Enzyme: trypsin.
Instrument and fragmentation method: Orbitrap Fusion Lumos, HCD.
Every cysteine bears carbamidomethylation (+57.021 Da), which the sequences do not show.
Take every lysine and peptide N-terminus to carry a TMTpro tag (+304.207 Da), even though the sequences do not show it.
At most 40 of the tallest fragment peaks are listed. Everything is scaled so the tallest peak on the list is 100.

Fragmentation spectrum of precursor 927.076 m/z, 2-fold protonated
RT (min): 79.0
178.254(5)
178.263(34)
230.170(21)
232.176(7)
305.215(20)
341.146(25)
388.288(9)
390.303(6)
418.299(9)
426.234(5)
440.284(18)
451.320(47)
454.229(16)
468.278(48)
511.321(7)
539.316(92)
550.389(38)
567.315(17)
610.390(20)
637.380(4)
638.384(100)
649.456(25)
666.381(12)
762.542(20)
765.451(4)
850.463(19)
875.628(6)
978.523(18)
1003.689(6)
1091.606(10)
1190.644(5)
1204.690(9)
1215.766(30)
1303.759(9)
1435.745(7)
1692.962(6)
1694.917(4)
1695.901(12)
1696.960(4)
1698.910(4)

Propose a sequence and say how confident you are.
YAVPDQILVVK
Confidence: confident

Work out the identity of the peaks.
tag ion = 305.215, internal PDQ = 341.146, a1 = 440.284, y1 = 451.320, internal PDQI = 454.229, b1 = 468.278, a2 = 511.321, b2 = 539.316, y2 = 550.389, internal PDQIL = 567.315, a3 = 610.390, b3 = 638.384, y3 = 649.456, internal PDQILV = 666.381, y4 = 762.542, b5 = 850.463, y5 = 875.628, b6 = 978.523, y6 = 1003.689, b7 = 1091.606, b8 = 1204.690, y8 = 1215.766, b9 = 1303.759